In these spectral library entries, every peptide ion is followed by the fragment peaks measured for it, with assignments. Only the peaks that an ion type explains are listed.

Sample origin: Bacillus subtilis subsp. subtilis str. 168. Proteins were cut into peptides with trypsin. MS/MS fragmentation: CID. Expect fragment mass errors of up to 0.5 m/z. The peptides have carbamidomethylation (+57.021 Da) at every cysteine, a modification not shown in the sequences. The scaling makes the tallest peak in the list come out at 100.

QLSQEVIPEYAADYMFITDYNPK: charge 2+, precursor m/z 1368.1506
[
667.47:3 "b6-H2O"
668.54:5 "b6-NH3"
685.43:3 "b6"
737.43:4 "y6"
780.49:8 "b7-H2O"
798.48:9 "b7"
799.40:3 "b7+i"
850.63:4 "y7"
997.60:4 "y8"
1128.65:4 "y9"
1129.59:2 "y9+i"
1291.64:12 "y10"
1292.73:3 "y10+i"
1406.77:10 "y11"
1477.75:8 "y12"
1478.81:5 "y12+i"
1548.64:11 "y13"
1549.75:7 "y13+i"
1608.00:2 "b14"
1711.82:4 "y14"
1920.83:3 "y16-NH3"
1937.90:97 "y16"
1938.99:100 "y16+i"
]
Reliability: almost certain

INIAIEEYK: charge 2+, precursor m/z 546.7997
[
228.07:30 "b2"
341.14:17 "b3 or y5^2"
395.29:11 "b4-NH3"
412.31:12 "b4"
508.29:8 "b5-NH3"
537.62:100 "precursor-H2O^2"
568.28:30 "y4"
681.33:52 "y5"
752.43:87 "y6"
865.48:71 "y7"
]
Reliability: almost certain